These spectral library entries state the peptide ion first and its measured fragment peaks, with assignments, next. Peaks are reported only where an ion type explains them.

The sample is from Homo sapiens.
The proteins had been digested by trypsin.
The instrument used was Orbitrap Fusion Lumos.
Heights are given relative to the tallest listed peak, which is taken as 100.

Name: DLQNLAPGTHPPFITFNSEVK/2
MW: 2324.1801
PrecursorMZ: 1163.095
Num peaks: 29
201.123 14 a2
228.135 8 int. NL
229.118 9 b2
243.108 14 int. QN
246.180 17 y2
339.167 11 b3-H2O
357.175 9 b3
375.229 7 y3
393.187 15 int. PGTH
462.259 9 y4
471.220 33 b4
556.306 14 a5
584.305 34 b5
638.317 12 b6-NH3
655.344 13 b6
824.416 9 y7
835.927 31 y15++
871.440 9 y16++
871.941 12 y16++ 13C
1047.531 12 b10
1154.599 18 parent-NH3++
1181.622 11 y10
1278.670 100 y11
1398.710 8 y12-NH3
1415.736 9 y12
1653.818 13 y15-NH3
1670.849 62 y15
1741.894 13 y16
1742.899 16 y16 13C
Probability: 99%

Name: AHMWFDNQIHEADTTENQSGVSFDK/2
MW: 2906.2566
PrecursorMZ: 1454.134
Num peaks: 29
209.102 62 b2
262.140 12 y2
340.143 100 b3
409.203 19 y3
496.240 75 y4
526.224 29 b4
595.313 15 y5
652.333 33 y6
739.358 61 y7
788.313 52 b6
850.383 22 y8-NH3
902.360 16 b7
981.457 32 y9
1030.418 44 b8
1110.507 28 y10
1143.500 55 b9
1206.500 19 b21++
1280.563 40 b10
1284.549 14 y22++
1312.600 46 y12
1409.598 47 b11
1427.629 29 y13
1445.137 17 parent-H2O++
1445.622 65 parent-NH3++
1480.630 22 b12
1498.647 51 y14
1595.660 30 b13
1627.705 32 y15
1764.767 48 y16
Probability: 99%